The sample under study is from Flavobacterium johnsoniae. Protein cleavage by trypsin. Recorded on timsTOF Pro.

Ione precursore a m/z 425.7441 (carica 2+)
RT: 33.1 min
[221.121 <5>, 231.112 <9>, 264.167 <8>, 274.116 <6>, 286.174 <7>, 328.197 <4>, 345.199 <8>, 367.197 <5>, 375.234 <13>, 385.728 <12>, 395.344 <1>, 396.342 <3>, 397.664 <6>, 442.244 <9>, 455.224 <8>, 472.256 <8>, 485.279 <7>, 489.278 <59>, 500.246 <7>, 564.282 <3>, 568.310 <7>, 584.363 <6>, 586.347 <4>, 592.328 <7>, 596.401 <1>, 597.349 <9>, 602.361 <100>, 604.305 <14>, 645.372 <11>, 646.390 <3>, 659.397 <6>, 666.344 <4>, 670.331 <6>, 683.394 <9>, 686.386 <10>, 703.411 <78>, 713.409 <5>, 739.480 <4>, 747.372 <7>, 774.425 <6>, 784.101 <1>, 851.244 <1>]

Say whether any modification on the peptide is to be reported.
No.

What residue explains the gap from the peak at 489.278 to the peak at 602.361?
For a gap of 113.083, the match is leucine or isoleucine (L/I), with residue mass 113.084.

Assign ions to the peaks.
- y3, 375.234
- y4, 489.278
- y5, 602.361
- y6, 703.411
- y4-NH3, 472.256
- y5-H2O, 584.363
- y6-NH3, 686.386
- b2-H2O, 231.112

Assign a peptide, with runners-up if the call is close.
FTLNLSR
Confidence: almost certain, 99%

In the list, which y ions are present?
y3, y4, y5 and y6.

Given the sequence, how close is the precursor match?
By calculation the m/z is 425.7427, which means an error of +3.3 ppm.

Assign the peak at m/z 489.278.
The ion at m/z 489.278 is y4, corresponding to the last 4 residues (NLSR), charge 1+.